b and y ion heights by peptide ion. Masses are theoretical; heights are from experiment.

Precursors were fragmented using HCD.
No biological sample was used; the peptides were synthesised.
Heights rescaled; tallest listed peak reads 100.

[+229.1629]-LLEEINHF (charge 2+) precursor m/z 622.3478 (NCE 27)
(303.145 47) (y(2))
(343.254 6) (b(1))
(417.188 16) (y(3))
(456.338 4) (b(2))
(530.272 5) (y(4))
(539.808 100) (b(7)²⁺)
(585.381 10) (b(3))
(659.315 4) (y(5))
(714.424 29) (b(4))
(827.508 29) (b(5))
(901.441 3) (y(7))
(941.551 90) (b(6))

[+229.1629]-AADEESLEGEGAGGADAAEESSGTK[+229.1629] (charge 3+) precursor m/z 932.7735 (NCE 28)
(301.207 6) (b(1))
(376.276 56) (y(1))
(477.323 41) (y(2))
(487.271 16) (b(3))
(534.345 100) (y(3))
(616.314 9) (b(4))
(621.377 64) (y(4))
(704.841 8) (y(13)²⁺)
(708.409 86) (y(5))
(745.357 36) (b(5))
(768.871 8) (y(15)²⁺)
(832.389 28) (b(6))
(833.392 12) (y(16)²⁺)
(837.452 72) (y(6))
(861.903 10) (y(17)²⁺)
(945.473 58) (b(7))
(966.494 75) (y(7))
(1037.531 62) (y(8))
(1074.515 91) (b(8))
(1108.568 20) (y(9))
(1131.537 16) (b(9))
(1223.595 32) (y(10))
(1260.579 60) (b(10))
(1294.632 9) (y(11))
(1317.601 15) (b(11))
(1351.654 12) (y(12))
(1388.638 41) (b(12))
(1408.675 22) (y(13))
(1445.659 18) (b(13))
(1536.734 7) (y(15))
(1573.718 10) (b(15))
(1688.745 7) (b(16))

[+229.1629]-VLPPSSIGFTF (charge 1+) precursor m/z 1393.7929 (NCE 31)
(267.134 2) (y(2))
(329.239 36) (b(1))
(442.323 55) (b(2))
(539.375 5) (b(3))
(723.460 4) (b(5))
(810.492 16) (b(6))
(855.425 6) (y(8))
(923.576 10) (b(7))
(952.477 100) (y(9))
(980.598 8) (b(8))
(1065.562 8) (y(10))
(1127.666 10) (b(9))
(1228.714 14) (b(10))